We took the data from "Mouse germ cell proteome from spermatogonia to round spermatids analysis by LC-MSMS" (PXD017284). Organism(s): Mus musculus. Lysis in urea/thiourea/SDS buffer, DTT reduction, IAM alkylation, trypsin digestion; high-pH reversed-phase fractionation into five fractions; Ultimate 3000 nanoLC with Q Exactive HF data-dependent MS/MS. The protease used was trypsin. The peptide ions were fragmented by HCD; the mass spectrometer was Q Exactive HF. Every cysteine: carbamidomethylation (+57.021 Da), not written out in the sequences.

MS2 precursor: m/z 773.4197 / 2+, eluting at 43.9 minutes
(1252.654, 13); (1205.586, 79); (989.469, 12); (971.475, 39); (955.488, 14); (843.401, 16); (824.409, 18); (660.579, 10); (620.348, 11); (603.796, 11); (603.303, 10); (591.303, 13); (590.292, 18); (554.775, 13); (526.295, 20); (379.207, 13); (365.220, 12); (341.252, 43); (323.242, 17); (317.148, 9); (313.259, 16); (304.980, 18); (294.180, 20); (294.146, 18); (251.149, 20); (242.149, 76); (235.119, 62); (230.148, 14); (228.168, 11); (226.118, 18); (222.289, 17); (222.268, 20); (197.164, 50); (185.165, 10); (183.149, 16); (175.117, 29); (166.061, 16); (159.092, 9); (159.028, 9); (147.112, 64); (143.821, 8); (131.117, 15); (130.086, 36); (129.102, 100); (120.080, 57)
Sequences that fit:
1) KVIPHFTATADAFK, probability 99%
Chemical formula: C73H112N18O19
Monoisotopic mass: 1544.8351 Da
Explained intensity: 50%
Backbone bonds with an ion: 8 of 13
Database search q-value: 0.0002
From protein: Protein disulfide-isomerase A5 (Pdia5, Q921X9)
Species: Mus musculus
Neutral mass: 1544.825 Da
Stretches of unproven order: K1-V2, T7-D11
Fragment assignments: F immonium (120.080), y1-18 (129.102), y1-17 (130.086), y1 (147.112), b2 (228.168), y2 (294.180), a3 (313.259), b3-18 (323.242), b3 (341.252), y3 (365.220), y10(2+) (554.775), b11(2+) (591.303), y11(2+) (603.303), y8 (824.409), y9 (971.475), y11 (1205.586), b12 (1252.654)